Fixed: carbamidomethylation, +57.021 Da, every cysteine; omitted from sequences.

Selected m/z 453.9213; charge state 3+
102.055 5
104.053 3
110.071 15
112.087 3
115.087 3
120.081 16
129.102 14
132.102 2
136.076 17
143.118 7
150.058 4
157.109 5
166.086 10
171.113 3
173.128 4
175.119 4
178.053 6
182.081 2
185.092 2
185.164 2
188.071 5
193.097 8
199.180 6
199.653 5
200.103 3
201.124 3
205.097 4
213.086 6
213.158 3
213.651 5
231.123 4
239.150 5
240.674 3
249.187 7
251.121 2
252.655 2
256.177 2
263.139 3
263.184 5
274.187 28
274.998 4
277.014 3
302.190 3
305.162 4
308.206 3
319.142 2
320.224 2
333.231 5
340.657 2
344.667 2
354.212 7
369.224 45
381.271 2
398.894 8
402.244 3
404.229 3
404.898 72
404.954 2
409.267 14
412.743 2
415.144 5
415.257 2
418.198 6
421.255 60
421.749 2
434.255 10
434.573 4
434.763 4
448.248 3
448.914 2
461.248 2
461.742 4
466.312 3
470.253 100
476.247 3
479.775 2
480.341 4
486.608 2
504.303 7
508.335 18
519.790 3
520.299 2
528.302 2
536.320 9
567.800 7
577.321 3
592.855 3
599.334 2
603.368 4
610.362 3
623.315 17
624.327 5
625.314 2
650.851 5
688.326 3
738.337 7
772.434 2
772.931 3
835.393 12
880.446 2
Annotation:
112.087	imm(R-NH3)
120.081	imm(F)
157.109	b2++
166.086	y1+
185.092	PD-CO internal
185.164	LV-CO internal
213.086	PD internal
213.158	LV internal
213.651	b3++
256.177	VR internal
263.184	b4++
305.162	y2-NH3+
369.224	b6++
404.229	y3-NH3+
409.267	b3-NH3+
412.743	b7++
415.144	PDSD internal
418.198	y7++
421.255	y3+
448.248	precursor-NH3+++
461.248	b8-H2O++
461.742	b8-NH3++
466.312	RLVP internal
470.253	b8++
508.335	b4-NH3+
519.790	b9++
623.315	y5+
738.337	y6+
835.393	y7+
Candidate sequences:
  RRLVPDSDVRF, 99%
Modifications: none | Molecular formula: C59H98N20O17 | Matched intensity: 48% | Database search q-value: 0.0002 | From protein: Hexokinase-1 (HK1, P19367) | Organism: Homo sapiens | Observed mass: 1358.742 Da | Residues the ladder does not order: none

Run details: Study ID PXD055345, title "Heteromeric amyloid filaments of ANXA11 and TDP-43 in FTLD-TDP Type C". Source species: Homo sapiens. The sample was digested using chymotrypsin. Instrument: Q Exactive Plus, HCD.